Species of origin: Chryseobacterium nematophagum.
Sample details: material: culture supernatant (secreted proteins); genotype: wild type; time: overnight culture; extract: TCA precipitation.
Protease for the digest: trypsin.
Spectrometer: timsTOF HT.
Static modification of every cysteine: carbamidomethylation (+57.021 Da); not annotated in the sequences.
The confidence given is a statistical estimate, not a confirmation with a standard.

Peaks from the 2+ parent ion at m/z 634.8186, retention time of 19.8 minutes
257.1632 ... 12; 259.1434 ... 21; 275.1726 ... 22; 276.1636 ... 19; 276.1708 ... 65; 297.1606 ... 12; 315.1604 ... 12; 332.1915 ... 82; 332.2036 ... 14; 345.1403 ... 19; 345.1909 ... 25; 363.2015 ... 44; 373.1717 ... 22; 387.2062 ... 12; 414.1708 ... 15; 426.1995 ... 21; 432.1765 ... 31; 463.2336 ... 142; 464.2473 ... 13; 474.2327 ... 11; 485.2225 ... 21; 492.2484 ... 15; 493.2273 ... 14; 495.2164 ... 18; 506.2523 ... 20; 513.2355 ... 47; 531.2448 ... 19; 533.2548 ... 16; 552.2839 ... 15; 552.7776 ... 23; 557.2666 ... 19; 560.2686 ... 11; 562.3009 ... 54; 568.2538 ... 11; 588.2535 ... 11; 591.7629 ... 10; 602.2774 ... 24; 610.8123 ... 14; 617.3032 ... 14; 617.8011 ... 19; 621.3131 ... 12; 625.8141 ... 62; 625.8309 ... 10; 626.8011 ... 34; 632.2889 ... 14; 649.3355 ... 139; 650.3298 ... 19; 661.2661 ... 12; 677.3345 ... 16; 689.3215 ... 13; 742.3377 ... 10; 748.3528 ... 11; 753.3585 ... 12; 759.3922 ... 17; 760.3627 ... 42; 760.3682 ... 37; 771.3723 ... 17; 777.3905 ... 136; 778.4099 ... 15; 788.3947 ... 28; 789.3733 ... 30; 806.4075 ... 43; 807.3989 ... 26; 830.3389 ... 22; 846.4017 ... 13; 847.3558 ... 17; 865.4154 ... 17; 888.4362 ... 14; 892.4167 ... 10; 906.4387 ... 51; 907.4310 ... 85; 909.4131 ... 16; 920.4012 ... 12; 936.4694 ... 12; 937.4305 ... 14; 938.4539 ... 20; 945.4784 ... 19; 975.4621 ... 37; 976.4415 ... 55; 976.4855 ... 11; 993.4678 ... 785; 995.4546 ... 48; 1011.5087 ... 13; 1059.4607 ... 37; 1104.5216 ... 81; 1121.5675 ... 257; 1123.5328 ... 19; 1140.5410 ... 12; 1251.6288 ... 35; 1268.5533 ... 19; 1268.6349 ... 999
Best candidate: FKSEQSVMGQK
P(correct): 99%
Modifications: none
Elemental formula: C54H89N15O18S
Theoretical neutral mass: 1267.6231 Da
Bond coverage: 9 of 10
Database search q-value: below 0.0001
Measured neutral mass: 1267.623 Da
Fragment assignments:
* 257.16 = y2-H2O
* 259.14 = b2-NH3
* 275.17 = y2
* 276.17 = b2
* 315.16 = y3-NH3
* 332.19 = y3
* 345.14 = int SEQ
* 345.19 = b3-H2O
* 363.20 = b3
* 463.23 = y4
* 464.25 = a4
* 474.23 = b4-H2O
* 492.25 = b4
* 552.28 = y10-H2O 2+
* 552.78 = y10-NH3 2+
* 562.30 = y5
* 625.81 = precursor-H2O 2+
* 649.34 = y6
* 689.32 = b6-H2O
* 759.39 = y7-H2O
* 760.37 = y7-NH3
* 777.39 = y7
* 778.41 = a7
* 788.39 = b7-H2O
* 789.37 = b7-NH3
* 806.41 = b7
* 888.44 = y8-H2O
* 906.44 = y8
* 920.40 = b8-NH3
* 937.43 = b8
* 975.46 = y9-H2O
* 976.44 = b9-H2O
* 993.47 = y9
* 1104.52 = b10-H2O
* 1121.57 = y10
* 1268.63 = precursor